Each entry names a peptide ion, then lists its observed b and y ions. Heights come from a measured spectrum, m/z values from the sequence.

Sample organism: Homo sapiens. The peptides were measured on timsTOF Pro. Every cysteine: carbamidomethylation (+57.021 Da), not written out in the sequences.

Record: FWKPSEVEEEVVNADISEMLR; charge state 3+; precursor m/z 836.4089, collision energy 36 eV
419.243 579 y3
462.250 666 b3
548.286 65 y4
566.769 999 b9 2+
623.827 427 y11 2+
631.290 724 b10 2+
635.318 956 y5
680.825 478 b11 2+
748.402 760 y6
775.377 369 b6
787.380 348 b13 2+
822.899 984 b14 2+
863.429 739 y7
874.446 521 b7
934.466 340 y8
974.962 666 y17 2+
1048.509 586 y9
1132.531 558 b9
1147.578 362 y10
1261.573 145 b10
1360.642 224 b11

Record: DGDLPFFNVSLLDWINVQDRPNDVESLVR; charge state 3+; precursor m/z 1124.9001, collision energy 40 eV
288.083 991 b3
401.167 688 b4
645.288 420 b6
702.414 445 y6
763.900 999 y13 2+
792.356 462 b7
820.921 269 y14 2+
877.463 798 y15 2+
906.399 588 b8
1028.016 789 y17 2+
1028.537 949 y9
1084.558 579 y18 2+
1184.638 789 y10
1364.706 395 y23 2+

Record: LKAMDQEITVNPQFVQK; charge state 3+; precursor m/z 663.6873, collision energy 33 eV
373.713 225 y6 2+
374.240 451 y3
408.700 999 b7 2+
465.242 743 b8 2+
515.766 721 b9 2+
521.308 743 y4
649.367 608 y5
746.420 992 y6
816.392 939 b7
860.462 346 y7
929.476 473 b8
959.531 353 y8
1030.524 68 b9
1060.579 330 y9
1129.592 608 b10

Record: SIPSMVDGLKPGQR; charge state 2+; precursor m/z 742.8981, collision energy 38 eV
457.252 999 y4
585.347 103 y5
615.317 373 b6
698.431 439 y6
730.344 607 b7
755.452 318 y7
870.479 570 y8
969.548 467 y9
1100.588 355 y10
1310.677 831 b13

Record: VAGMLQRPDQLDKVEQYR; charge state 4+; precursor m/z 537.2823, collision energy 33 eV
466.241 811 y3
595.283 443 y4
694.352 848 y5
726.885 773 b13 2+
822.447 537 y6
894.474 999 y14 2+
937.474 659 y7
959.994 565 y15 2+
988.505 509 y16 2+
1096.557 405 b10

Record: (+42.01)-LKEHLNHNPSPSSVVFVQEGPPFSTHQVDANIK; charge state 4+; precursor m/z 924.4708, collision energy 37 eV
727.375 898 y13 2+
787.431 276 y7
841.436 428 b15 2+
884.437 704 y16 2+
924.490 999 y8
1057.039 576 y19 2+

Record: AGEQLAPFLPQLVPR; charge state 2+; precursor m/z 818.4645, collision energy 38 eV
258.108 343 b3
272.172 296 y2
386.167 733 b4
499.251 219 b5
570.288 390 b6
667.341 680 b7
709.436 999 y6
814.409 360 b8
822.520 230 y7
927.493 142 b9
969.588 449 y8
1066.641 367 y9
1137.678 136 y10
1250.762 349 y11

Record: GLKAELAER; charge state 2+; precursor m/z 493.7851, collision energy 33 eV
375.199 230 y3
488.283 73 y4
617.325 220 y5
688.362 999 y6
816.457 33 y7

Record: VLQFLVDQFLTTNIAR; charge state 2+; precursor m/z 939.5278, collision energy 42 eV
341.218 367 b3
488.287 999 b4
574.331 384 y5
601.371 751 b5
675.378 485 y6
700.439 198 b6
788.462 705 y7
815.466 372 b7
935.531 265 y8
943.525 322 b8
1063.589 130 y9
1090.593 327 b9
1178.616 265 y10
1277.685 237 y11
1304.725 130 b11
1390.769 102 y12
1519.816 243 b13
1537.837 356 y13

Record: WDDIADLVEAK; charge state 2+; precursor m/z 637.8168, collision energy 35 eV
302.114 731 b2
347.193 999 y3
446.261 546 y4
530.225 453 b4
559.345 564 y5
674.372 684 y6
745.409 638 y7
973.520 222 y9
1088.547 647 y10

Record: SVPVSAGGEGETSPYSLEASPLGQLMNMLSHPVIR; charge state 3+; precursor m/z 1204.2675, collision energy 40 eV
484.324 999 y4
541.298 554 b6
598.320 468 b7
784.384 601 b9
853.466 609 y15 2+
970.448 523 b11
1227.138 414 y22 2+
1270.654 156 y23 2+

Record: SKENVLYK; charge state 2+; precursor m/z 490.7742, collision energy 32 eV
310.176 840 y2
423.260 607 y3
558.288 999 b5
636.372 868 y5
671.372 327 b6
765.414 681 y6
893.509 420 y7

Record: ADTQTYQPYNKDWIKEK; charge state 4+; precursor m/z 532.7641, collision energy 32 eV
276.155 763 y2
416.178 885 b4
517.334 799 y4
530.793 342 y8 2+
612.325 999 y9 2+
660.851 392 y10 2+
680.289 64 b6
703.414 357 y5
713.318 528 b12 2+
818.441 385 y6
1320.695 314 y10
1611.817 64 y12

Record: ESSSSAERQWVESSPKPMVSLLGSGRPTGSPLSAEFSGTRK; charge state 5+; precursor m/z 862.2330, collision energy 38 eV
461.283 477 y4
548.315 999 y5
695.383 488 y6
775.840 449 b14 2+
824.426 219 y7
895.463 230 y8
982.495 275 y9
1051.994 270 b19 2+
1095.579 219 y10
1152.052 314 b21 2+